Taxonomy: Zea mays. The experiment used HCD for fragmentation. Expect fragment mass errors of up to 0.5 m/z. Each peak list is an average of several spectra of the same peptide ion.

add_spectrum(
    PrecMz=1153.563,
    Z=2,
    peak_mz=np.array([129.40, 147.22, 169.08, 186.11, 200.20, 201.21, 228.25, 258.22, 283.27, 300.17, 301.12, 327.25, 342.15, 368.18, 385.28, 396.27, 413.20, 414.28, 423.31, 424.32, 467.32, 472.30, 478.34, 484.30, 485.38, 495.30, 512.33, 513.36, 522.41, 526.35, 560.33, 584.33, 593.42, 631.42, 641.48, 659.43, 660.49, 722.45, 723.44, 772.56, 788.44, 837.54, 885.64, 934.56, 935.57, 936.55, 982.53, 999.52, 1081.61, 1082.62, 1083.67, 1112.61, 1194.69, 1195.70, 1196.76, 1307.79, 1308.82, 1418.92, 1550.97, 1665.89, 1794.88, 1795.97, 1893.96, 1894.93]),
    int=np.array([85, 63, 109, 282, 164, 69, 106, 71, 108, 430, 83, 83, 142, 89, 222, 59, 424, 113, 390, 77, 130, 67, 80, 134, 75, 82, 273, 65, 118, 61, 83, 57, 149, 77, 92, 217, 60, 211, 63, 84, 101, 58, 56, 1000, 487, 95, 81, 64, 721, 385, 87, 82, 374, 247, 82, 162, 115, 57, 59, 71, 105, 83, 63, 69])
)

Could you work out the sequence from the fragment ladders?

The neutral mass of the precursor (m/z 1153.563, 2+) is 2305.111 Da.

Series: y; read from: C-terminus; start: water plus a proton (19.018):
y1 147.22: +128.20 = K/Q
y3 423.31: +276.09 = a gap consistent with E + F, or E + M(+15.99), or L/I + Y
y4 522.41: +99.10 = V
y5 593.42: +71.01 = A
y6 722.45: +129.03 = E
y7 837.54: +115.09 = D
y8 934.56: +97.02 = P
y9 1081.61: +147.05 = F
y10 1194.69: +113.08 = L/I
y11 1307.79: +113.10 = L/I
y13 1550.97: +243.18 = a gap consistent with D + K/Q, or E + N, or G + W, or R + S
y14 1665.89: +114.92 = D
y15 1794.88: +128.99 = E
y16 1893.96: +99.08 = V
Delta (MH+ - last y): 412.16 = an unresolved gap

The b series is read from the N-terminus and starts from a proton (1.007):
b2 186.11: +185.10 = a gap consistent with A + N, or G + K/Q
b3 300.17: +114.06 = N
b4 413.20: +113.03 = L/I
b5 512.33: +99.13 = V
b6 641.48: +129.15 = E
b 999.52: +358.04 = an unresolved gap
b 1112.61: +113.09 = L/I

Reading, N- to C-terminus: [185.10]NLVED[243.18]LLFPDEAV[276.09](K/Q) (unresolved stretches are given as masses). I and L are not distinguished.

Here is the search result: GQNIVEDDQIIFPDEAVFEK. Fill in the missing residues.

GQ accounts for the 185.10 gap (calc. 185.080).
DQ accounts for the 243.18 gap (calc. 243.086).
FE accounts for the 276.09 gap (calc. 276.111).
Whole peptide: calculated 2305.111 Da, measured 2305.111.

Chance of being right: 99%
Fragment assignments: 147.22: y1+, 423.31: y3+, 522.41: y4+, 593.42: y5+, 722.45: y6+, 837.54: y7+, 934.56: y8+, 1081.61: y9+, 1194.69: y10+, 1307.79: y11+, 1550.97: y13+, 1665.89: y14+, 1794.88: y15+, 1893.96: y16+, 186.11: b2+, 300.17: b3+, 413.20: b4+, 512.33: b5+, 641.48: b6+, 999.52: b9+, 1112.61: b10+, 258.22: y2-H2O+, 1418.92: y12-NH3+, 169.08: b2-NH3+, 283.27: b3-NH3+, 396.27: b4-NH3+, 495.30: b5-NH3+, 982.53: b9-NH3+, 385.28: a4+, 484.30: a5+, 414.28: b4+ 13C, 424.32: y3+ 13C, 513.36: b5+ 13C, 723.44: y6+ 13C, 935.57: y8+ 13C, 1082.62: y9+ 13C, 1195.70: y10+ 13C, 1308.82: y11+ 13C, 1795.97: y15+ 13C, 1894.93: y16+ 13C